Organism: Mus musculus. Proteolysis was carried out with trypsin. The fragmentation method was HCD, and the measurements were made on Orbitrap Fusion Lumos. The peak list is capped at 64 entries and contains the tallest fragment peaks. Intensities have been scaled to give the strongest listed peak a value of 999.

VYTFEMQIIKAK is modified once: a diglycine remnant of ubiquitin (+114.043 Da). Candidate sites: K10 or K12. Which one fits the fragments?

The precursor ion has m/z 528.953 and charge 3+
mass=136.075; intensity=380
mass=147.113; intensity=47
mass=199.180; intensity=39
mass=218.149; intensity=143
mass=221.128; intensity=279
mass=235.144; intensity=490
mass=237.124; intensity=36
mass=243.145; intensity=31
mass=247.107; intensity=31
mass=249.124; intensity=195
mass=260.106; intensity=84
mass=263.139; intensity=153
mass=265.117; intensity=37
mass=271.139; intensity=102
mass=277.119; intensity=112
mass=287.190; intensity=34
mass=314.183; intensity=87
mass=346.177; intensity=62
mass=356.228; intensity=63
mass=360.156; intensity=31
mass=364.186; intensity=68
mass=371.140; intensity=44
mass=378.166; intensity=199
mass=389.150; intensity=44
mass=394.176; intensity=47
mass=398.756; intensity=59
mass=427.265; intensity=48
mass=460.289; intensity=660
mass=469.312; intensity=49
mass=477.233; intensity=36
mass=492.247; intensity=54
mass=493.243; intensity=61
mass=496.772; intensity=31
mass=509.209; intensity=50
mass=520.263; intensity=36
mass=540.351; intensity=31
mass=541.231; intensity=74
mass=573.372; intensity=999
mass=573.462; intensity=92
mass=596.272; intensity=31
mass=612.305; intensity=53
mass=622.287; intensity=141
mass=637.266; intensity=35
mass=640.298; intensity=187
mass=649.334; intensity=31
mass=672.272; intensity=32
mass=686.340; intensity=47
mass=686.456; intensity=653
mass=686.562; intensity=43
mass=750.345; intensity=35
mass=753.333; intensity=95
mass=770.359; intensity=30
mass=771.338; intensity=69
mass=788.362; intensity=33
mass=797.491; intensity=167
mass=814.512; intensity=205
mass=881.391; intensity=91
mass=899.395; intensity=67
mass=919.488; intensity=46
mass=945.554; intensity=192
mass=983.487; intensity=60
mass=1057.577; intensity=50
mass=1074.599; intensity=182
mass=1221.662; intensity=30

The observation of y1 at 147.113 and y2 at 218.149 is consistent with K10 and inconsistent with K12. Answer: K10 (VYTFEMQIIK[GG]AK).

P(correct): 99%
Explained peaks: 136.075 immonium Y, 147.113 y1, 218.149 y2, 221.128 internal TF-CO, 235.144 a2, 237.124 internal YT-CO, 247.107 internal YT-H2O, 249.124 internal TF, 260.106 internal MQ, 263.139 b2, 265.117 internal YT, 277.119 internal FE, 287.190 y4++, 314.183 internal K[GG]A, 346.177 b3-H2O, 356.228 internal IK[GG], 360.156 internal TFE-H2O, 364.186 b3, 371.140 internal EMQ-H2O, 378.166 internal TFE, 389.150 internal EMQ, 427.265 internal IK[GG]A, 460.289 y3, 469.312 internal IIK[GG], 493.243 b4-H2O, 509.209 internal TFEM, 540.351 internal IIK[GG]A, 541.231 internal YTFE, 573.372 y4, 612.305 a5, 622.287 b5-H2O, 640.298 b5, 686.456 y5, 753.333 b6-H2O, 771.338 b6, 797.491 y6-NH3, 814.512 y6, 881.391 b7-H2O, 899.395 b7, 945.554 y7, 1057.577 y8-NH3, 1074.599 y8, 1221.662 y9